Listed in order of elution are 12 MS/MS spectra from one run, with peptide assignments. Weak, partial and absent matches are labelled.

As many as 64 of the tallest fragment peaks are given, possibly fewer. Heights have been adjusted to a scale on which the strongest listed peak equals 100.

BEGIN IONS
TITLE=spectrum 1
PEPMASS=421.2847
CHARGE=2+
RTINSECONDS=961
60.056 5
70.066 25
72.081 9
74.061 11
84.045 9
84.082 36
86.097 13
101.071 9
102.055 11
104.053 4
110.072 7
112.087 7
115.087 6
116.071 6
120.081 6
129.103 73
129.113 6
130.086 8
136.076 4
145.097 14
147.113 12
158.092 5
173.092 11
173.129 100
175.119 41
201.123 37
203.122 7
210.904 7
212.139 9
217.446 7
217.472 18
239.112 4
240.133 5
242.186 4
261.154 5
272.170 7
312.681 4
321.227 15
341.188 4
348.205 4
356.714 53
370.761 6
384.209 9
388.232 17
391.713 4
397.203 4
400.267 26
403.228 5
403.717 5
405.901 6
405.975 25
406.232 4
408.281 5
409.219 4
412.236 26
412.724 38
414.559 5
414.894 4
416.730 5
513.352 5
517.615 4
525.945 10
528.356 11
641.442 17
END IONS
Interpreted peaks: 147.11 [y(1) +K]; 400.27 [y(3) +PR]; 528.36 [y(4) +K]; 641.44 [y(5) +L]; 321.23 [y(5)(2+)]; 370.76 [y(6)(2+) +V]; 201.12 [b(2) +TV]; 129.10 [y(1)-H2O]; 130.09 [y(1)-NH3]; 74.06 [a(1)]; 173.13 [a(2)]; 70.07 [imm. P]; 72.08 [imm. V]; 84.08 [imm. K-NH3]; 86.10 [imm. L/I]; 112.09 [imm. R-NH3]; 129.11 [imm. R]
Best hit: TVLKPRK
How sure: leaning, 80%

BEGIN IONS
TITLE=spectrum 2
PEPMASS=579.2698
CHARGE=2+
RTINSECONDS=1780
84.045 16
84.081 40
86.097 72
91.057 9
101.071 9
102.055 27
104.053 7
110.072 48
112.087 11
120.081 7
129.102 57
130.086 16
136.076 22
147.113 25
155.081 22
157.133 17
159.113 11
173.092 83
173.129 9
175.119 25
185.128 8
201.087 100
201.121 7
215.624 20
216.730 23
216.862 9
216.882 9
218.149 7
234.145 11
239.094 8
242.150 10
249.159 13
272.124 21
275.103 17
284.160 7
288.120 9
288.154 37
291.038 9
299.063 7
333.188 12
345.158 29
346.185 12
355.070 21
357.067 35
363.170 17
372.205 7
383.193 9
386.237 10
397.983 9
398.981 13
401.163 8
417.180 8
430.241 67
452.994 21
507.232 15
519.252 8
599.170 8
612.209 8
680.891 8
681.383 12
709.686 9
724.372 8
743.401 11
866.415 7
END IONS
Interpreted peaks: none made
Best hit: none found

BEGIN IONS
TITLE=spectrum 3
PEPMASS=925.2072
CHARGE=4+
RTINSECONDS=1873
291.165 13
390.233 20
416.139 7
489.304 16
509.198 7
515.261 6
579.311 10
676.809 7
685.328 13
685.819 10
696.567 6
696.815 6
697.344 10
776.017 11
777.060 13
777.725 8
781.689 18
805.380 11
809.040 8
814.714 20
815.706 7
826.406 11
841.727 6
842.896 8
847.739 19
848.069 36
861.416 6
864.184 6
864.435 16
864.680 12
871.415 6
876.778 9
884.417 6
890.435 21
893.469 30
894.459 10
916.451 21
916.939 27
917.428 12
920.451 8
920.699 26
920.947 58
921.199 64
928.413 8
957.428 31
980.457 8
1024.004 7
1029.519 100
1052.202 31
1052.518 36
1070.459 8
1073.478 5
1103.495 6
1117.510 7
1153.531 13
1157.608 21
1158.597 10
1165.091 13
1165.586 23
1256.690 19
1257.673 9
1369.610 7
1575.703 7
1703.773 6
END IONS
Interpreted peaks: none made
Best hit: unassigned

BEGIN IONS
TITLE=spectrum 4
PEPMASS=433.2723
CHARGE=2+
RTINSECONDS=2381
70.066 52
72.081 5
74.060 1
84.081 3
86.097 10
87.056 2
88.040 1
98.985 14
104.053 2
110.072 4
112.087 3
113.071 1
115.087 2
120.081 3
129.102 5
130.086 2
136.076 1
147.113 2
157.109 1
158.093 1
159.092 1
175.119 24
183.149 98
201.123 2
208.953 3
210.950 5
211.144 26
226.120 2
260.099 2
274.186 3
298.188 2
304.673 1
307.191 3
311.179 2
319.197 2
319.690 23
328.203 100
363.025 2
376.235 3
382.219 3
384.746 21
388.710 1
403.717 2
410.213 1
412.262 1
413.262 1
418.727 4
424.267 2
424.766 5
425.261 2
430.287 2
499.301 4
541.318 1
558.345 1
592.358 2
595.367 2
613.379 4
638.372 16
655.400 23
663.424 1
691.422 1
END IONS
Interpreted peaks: none made
Best hit: unassigned

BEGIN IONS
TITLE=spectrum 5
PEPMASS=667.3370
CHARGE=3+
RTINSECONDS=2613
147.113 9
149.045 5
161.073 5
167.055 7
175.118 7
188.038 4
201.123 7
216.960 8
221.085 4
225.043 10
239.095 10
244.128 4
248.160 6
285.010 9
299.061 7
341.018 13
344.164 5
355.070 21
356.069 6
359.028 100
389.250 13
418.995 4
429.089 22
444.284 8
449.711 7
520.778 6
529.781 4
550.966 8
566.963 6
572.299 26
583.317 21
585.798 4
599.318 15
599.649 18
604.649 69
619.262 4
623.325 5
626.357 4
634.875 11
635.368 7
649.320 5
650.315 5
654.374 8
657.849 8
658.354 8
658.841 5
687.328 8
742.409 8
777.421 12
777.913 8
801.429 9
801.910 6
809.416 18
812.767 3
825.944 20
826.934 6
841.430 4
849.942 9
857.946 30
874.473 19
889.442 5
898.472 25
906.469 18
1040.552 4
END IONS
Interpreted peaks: none made
Best hit: none found

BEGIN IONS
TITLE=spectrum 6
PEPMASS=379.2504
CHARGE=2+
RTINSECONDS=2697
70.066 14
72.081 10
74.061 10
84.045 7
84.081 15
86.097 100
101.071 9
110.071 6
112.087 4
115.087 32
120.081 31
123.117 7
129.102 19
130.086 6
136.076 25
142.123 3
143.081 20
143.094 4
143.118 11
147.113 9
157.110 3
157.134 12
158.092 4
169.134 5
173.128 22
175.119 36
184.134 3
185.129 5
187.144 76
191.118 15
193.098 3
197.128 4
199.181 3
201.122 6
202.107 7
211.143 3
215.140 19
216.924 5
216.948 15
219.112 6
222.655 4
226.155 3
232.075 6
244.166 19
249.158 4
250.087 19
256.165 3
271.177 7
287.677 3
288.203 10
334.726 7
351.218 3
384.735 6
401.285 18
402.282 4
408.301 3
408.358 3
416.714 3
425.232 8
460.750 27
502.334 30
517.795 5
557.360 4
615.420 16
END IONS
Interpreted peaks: 175.12 [y(1) +R]; 288.20 [y(2) +I]; 401.29 [y(3) +I]; 502.33 [y(4) +T]; 615.42 [y(5) +L]; 143.08 [b(2) +AA]; 256.17 [b(3) +L]; 158.09 [y(1)-NH3]; 271.18 [y(2)-NH3]; 334.73 [y(6)-H2O(2+)]; 115.09 [a(2)]; 74.06 [imm. T]; 86.10 [imm. L/I]; 112.09 [imm. R-NH3]
Best hit: AALTIIR
How sure: doubtful, 35%
Alternative assignments: AAITILR (doubtful, 35%)

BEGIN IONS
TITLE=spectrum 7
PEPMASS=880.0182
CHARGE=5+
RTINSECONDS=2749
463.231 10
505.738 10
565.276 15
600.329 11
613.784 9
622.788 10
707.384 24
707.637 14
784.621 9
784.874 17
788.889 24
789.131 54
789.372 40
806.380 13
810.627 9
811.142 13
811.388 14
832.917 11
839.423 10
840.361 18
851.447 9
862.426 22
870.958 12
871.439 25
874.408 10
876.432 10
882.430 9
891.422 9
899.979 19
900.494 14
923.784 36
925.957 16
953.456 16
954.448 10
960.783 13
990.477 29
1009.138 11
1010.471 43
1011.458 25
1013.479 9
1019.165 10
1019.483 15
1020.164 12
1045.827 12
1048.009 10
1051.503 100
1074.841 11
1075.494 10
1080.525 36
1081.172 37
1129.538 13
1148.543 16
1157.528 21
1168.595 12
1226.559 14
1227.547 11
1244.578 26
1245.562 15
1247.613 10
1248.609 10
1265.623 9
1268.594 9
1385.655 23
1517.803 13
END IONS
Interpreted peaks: 882.43 [y(15)(2+)]; 925.96 [y(16)(2+) +S]; 891.42 [y(23)(3+)]; 923.78 [y(24)(3+) +P]; 1019.17 [y(27)(3+) +SAQ]; 1051.50 [y(28)(3+) +P]; 1080.53 [y(29)(3+) +S]; 1129.54 [y(30)(3+) +F]; 1148.54 [y(31)(3+) +G]; 840.36 [b(8)]; 953.46 [b(9) +L]; 1010.47 [b(10) +G]; 505.74 [b(10)(2+)]; 1157.53 [b(11) +F]; 1244.58 [b(12) +S]; 622.79 [b(12)(2+)]; 1226.56 [b(12)-H2O]; 1227.55 [b(12)-NH3]; 613.78 [b(12)-H2O(2+)]; 1019.48 [b(20)-H2O(2+)]; 876.43 [precursor-H2O(5+)]
Best hit: FGSPHADQLGFSPSAQPHGHTFNQSSSSQWRQDALSSQRK
How sure: fairly confident, 90%

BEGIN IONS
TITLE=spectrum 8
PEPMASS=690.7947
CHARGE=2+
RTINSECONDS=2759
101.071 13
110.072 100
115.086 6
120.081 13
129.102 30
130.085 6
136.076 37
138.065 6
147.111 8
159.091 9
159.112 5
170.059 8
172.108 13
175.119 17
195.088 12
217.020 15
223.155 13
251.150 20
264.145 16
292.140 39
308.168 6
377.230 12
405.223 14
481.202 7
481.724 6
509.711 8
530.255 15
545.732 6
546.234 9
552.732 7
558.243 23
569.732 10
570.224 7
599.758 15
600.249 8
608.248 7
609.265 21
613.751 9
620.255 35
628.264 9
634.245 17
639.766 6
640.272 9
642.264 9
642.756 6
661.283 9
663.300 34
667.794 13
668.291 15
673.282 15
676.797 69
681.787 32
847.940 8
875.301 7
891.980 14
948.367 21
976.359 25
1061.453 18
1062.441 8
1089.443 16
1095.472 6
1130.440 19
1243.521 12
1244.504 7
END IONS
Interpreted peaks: 175.12 [y(1) +R]; 1130.44 [y(10)]; 1243.52 [y(11) +I]; 251.15 [b(2) +HI]; 613.75 [y(11)-NH3(2+)]; 223.16 [a(2)]; 681.79 [precursor-H2O(2+)]; 110.07 [imm. H]; 120.08 [imm. F]
Best hit: HIFDGSMSDESR
How sure: tentative, 45%

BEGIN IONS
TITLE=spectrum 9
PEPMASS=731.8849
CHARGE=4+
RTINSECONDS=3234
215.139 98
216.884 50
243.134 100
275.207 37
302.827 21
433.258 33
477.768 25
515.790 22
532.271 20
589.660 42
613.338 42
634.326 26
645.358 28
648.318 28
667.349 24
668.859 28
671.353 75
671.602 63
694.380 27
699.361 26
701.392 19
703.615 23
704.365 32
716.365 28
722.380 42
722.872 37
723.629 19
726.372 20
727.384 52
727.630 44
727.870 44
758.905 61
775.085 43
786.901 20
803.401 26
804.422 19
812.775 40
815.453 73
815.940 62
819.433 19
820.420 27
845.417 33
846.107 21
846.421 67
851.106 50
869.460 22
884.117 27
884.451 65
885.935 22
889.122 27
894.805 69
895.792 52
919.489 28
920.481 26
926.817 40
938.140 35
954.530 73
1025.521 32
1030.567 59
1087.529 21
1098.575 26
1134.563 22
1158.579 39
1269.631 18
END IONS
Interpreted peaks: none made
Best hit: not identified

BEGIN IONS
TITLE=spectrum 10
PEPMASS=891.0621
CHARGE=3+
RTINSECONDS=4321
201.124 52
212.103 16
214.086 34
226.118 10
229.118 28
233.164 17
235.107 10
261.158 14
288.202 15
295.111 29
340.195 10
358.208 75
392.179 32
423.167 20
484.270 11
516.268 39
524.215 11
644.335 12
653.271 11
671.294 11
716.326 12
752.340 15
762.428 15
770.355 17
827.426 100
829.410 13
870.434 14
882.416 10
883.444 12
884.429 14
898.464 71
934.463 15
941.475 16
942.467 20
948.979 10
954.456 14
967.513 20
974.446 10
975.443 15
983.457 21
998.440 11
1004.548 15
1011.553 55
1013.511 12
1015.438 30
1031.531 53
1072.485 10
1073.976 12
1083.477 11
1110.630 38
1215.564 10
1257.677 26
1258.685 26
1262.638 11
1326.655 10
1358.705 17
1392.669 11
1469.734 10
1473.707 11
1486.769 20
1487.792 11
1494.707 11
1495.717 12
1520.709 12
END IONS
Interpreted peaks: none made
Best hit: unassigned
Part of the spectrum fits: FM[+15.9949]QTFVLAPEGSVPNK (2+), giving 261.16 [y(2)]; 295.11 [b(2)]; 358.21 [y(3)]; 423.17 [b(3)]; 524.22 [b(4)]; 770.36 [b(6)]; 827.43 [y(8)]; 883.44 [b(7)]; 898.46 [y(9)]; 1011.55 [y(10)]; 1257.68 [y(12)]

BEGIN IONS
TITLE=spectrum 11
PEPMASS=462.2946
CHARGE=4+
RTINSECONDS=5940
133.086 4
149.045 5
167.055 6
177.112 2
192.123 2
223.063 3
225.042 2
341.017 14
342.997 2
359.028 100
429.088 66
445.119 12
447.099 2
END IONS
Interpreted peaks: none made
Best hit: unassigned

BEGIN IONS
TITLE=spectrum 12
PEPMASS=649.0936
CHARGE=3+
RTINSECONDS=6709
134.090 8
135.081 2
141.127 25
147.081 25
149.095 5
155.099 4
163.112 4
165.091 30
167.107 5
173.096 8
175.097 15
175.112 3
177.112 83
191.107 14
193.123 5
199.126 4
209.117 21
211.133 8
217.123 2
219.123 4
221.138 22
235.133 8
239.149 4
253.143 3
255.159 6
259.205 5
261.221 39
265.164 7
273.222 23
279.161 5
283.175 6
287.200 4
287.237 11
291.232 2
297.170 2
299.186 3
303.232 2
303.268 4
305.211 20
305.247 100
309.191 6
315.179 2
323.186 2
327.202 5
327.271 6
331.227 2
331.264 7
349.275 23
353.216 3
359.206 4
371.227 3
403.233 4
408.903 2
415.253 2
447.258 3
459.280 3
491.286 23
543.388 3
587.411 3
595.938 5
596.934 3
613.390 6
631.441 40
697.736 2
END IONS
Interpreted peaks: none made
Best hit: no reliable match

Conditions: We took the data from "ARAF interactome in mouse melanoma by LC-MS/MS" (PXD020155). Biological source: Mus musculus. The study asks which proteins bind ARAF in NRAS-mutated mouse melanoma cells. Endogenous ARAF was immunoprecipitated from ARAF-only cells (BRAF and CRAF double knockout, 5 replicates) and from control cells with shRNA knockdown of ARAF (4 replicates). The immune complexes were compared by label-free quantitative LC-MS/MS. NP40 lysis; anti-ARAF immunoprecipitation with protein-A magnetic beads; on-bead trypsin/LysC digestion; C18 StageTip desalting; nanoLC on a 50 cm C18 column; Q Exactive HF-X, data-dependent top-20 HCD, label-free. Sample conditions: strain: NRAS-mutated mouse melanoma cells; material: cultured melanoma cells; medium: HAM F-12 with 10% fetal bovine serum; extract: anti-ARAF immunoprecipitation, on-bead tryptic digest. Peptides were generated by digestion with trypsin. Recorded with HCD fragmentation (instrument: Q Exactive HF-X).